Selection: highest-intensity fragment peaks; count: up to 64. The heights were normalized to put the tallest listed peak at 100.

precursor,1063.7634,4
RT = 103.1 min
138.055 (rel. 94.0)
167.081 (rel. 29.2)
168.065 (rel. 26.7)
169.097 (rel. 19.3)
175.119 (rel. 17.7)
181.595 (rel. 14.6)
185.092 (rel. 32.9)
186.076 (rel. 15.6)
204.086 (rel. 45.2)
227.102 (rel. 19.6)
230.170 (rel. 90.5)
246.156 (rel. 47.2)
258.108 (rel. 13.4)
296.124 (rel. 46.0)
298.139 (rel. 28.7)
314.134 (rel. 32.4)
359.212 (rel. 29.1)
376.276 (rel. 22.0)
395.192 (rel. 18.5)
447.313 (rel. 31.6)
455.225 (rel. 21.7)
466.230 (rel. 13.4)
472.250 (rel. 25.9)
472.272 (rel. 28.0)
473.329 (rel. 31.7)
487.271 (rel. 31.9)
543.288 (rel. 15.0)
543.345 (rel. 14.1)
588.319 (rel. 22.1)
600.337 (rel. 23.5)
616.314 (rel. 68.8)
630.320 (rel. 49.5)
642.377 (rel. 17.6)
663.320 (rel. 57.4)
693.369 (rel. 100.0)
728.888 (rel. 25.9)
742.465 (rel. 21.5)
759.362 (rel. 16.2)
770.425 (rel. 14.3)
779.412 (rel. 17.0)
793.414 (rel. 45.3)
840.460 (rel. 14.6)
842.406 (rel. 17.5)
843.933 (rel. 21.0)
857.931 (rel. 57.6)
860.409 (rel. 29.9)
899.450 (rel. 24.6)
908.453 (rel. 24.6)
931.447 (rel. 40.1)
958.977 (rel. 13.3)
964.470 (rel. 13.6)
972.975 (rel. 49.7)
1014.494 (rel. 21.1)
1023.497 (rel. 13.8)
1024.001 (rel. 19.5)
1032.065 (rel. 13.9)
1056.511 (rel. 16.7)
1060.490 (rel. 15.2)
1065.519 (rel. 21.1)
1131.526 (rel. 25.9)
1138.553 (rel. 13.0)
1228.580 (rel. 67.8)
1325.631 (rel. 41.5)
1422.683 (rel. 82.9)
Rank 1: [+229.1629]-EQEPEK[+229.1629]ADAEETETTQEPSELPPPAEATESAPEAR (0.99)
Modified residues: a TMT 6/10/11-plex tag on the N-terminus and a TMT 6/10/11-plex tag on K6 | Monoisotopic mass: 4251.0232 Da | Mass error: +0.3 ppm | Intensity explained: 75% | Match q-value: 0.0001 | Residues the ladder does not order: P4-E5, A7-D8, T15-L21, P32-E33
Explained peaks:
167.081 internal-PS-H2O
169.097 internal-PA
175.119 y1
185.092 internal-PS
227.102 internal-EP
230.170 intact tag
246.156 y2
258.108 internal-QE
296.124 internal-EPS-H2O
298.139 internal-PAE
314.134 internal-EPS
359.212 b1
395.192 internal-PPAE
455.225 y4-NH3
466.230 y9++
472.250 y4
487.271 b2
543.288 y5
588.319 a3
600.337 b6++
616.314 b3
630.320 y6
663.320 y13++
693.369 b8++
728.888 b9++
759.362 y7
770.425 internal-PEK[+229.1629]AD
793.414 b10++
842.406 b5
857.931 b11++
860.409 y8
899.450 b12-H2O++
908.453 b12++
931.447 y9
964.470 b13-NH3++
972.975 b13++
1014.494 b14-H2O++
1023.497 b14++
1024.001 b14++ 13C
1060.490 y10
1131.526 y11
1228.580 y12
1325.631 y13
1422.683 y14

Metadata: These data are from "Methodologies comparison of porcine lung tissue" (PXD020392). The sample originates from Sus scrofa domesticus. Peptides were generated by digestion with trypsin. Spectra were recorded on Orbitrap Fusion Lumos using HCD fragmentation.